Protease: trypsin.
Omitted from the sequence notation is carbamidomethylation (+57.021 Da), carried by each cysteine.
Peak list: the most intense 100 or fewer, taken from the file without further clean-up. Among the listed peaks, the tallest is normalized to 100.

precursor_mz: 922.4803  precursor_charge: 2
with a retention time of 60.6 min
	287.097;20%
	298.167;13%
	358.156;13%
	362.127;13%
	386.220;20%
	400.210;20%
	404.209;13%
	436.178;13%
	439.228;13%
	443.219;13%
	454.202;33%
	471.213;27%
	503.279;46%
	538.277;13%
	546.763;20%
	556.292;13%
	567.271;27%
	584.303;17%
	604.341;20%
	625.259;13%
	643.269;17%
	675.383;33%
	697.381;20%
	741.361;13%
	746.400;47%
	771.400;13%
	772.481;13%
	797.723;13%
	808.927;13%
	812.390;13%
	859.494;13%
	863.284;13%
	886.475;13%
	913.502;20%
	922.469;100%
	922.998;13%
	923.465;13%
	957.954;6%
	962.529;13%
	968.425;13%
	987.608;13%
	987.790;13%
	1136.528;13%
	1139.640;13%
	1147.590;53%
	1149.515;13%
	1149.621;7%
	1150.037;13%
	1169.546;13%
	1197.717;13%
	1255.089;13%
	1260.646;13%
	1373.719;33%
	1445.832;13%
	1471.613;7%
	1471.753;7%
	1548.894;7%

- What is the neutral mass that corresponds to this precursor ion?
  (m/z − 1.00728) × 2 = 1842.946 Da.

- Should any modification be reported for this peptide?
  No, none.

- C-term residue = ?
  Lysine (K).

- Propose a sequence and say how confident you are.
  LDNGALLCQLAATVQEK (confidence 99%)

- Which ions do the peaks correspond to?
  404.209 y3 | 503.279 y4 | 604.341 y5 | 746.400 y7 | 859.494 y8 | 1147.590 y10 | 1260.646 y11 | 1373.719 y12 | 471.213 b5 | 584.303 b6 | 697.381 b7 | 454.202 b5-17 | 567.271 b6-17 | 443.219 a5 | 287.097 internal DNG

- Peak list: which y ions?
  y3, y4, y5, y7, y8, y10, y11 and y12.

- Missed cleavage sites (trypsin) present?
  None were missed.

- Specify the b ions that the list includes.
  b5, b6 and b7.